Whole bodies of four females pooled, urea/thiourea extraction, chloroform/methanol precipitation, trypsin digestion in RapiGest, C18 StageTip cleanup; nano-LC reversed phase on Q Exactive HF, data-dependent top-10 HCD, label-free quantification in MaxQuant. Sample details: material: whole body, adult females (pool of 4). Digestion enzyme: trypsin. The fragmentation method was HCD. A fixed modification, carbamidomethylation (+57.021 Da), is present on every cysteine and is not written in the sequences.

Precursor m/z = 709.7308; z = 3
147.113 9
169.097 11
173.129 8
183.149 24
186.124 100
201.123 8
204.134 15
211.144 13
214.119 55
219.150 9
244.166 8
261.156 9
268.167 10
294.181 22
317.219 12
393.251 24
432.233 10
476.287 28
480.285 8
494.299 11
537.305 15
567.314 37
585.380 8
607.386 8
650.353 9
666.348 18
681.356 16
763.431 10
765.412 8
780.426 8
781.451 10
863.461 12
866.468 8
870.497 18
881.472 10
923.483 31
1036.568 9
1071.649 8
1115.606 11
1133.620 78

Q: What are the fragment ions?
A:
| m/z | ion |
|---|---|
| 147.113 | y1 +K |
| 204.134 | y2 +G |
| 317.219 | y3 +I |
| 480.285 | y4 +Y |
| 537.305 | y5 +G |
| 666.348 | y6 +E |
| 765.412 | y7 +V |
| 866.468 | y8 +T |
| 923.483 | y9 +G |
| 1036.568 | y10 +L |
| 1133.620 | y11 +P |
| 567.314 | y11^2 |
| 870.497 | y17^2 |
| 214.119 | b2 +NV |
| 681.356 | b7 |
| 780.426 | b8 +V |
| 881.472 | b9 +T |
| 1115.606 | y11-H2O |
| 863.461 | b9-H2O |
| 186.124 | a2 |
| 173.129 | internal VT-CO |
| 183.149 | internal LP-CO |
| 201.123 | internal VT |
| 211.144 | internal LP |
| 268.167 | internal PLG |
| 294.181 | internal PPV |
| 393.251 | internal PPVV |
| 494.299 | internal PPVVT |
| 607.386 | internal PPVVTL |

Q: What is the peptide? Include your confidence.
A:
#1 NVSSPPVVTLPLGTVEGYIGK (0.99)

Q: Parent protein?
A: Carboxylic ester hydrolase (PSYICH_LOCUS2120, A0A9P0CIA8), residues 17 to 37.

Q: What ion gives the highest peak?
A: Ion: a2. m/z: 186.124. Corresponds to the first 2 residues (NV), charge 1+, minus CO.